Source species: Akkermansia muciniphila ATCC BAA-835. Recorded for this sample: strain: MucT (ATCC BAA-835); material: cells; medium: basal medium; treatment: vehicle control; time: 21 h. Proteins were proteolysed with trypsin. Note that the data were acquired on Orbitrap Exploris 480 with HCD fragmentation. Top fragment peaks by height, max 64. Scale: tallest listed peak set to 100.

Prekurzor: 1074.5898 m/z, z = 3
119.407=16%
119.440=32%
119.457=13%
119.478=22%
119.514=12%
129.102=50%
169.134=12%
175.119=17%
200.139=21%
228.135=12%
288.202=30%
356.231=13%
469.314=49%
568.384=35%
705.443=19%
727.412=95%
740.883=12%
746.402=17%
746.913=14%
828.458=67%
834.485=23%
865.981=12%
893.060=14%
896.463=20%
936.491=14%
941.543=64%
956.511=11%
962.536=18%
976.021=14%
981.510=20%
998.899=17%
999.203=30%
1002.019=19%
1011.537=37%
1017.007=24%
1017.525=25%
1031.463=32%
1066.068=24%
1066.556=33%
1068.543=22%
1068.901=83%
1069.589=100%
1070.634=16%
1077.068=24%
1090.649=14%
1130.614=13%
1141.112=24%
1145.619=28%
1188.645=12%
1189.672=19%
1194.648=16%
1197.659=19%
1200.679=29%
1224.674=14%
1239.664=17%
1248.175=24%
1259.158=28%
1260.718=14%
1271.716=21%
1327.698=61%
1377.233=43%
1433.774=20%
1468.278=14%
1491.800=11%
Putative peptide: NLKIVHEQKVAGLGNEGYAMKLTPGGVELR, probability 0.99
Modified residues: none | Calculated monoisotopic mass: 3220.7391 Da | Precursor mass error: +2.6 ppm | Cleavages seen: 19 of 29 | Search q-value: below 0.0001 | Protein's organism: Akkermansia muciniphila | Observed mass: 3220.748 Da | Order not shown by the fragments: N1-L2, V10-A11, G12-L13, G14-E16, G17-Y18, P24-E28
Matched peaks:
175.119	y1
288.202	y2
727.412	y7
828.458	y8
941.543	y9
1200.679	y11
1271.716	y12
1491.800	y14
746.402	y14²⁺
896.463	y17²⁺
981.510	y19²⁺
1066.556	y21²⁺
1130.614	y22²⁺
1194.648	y23²⁺
1259.158	y24²⁺
1327.698	y25²⁺
1377.233	y26²⁺
1433.774	y27²⁺
228.135	b2
356.231	b3
469.314	b4
568.384	b5
705.443	b6
834.485	b7
962.536	b8
1090.649	b9
865.981	b16²⁺
976.021	b18²⁺
1011.537	b19²⁺
1077.068	b20²⁺
1141.112	b21²⁺
1197.659	b22²⁺
1248.175	b23²⁺
1068.543	b20-NH3²⁺
1188.645	b22-H2O²⁺
1239.664	b23-NH3²⁺
200.139	a2
1068.901	precursor-NH3³⁺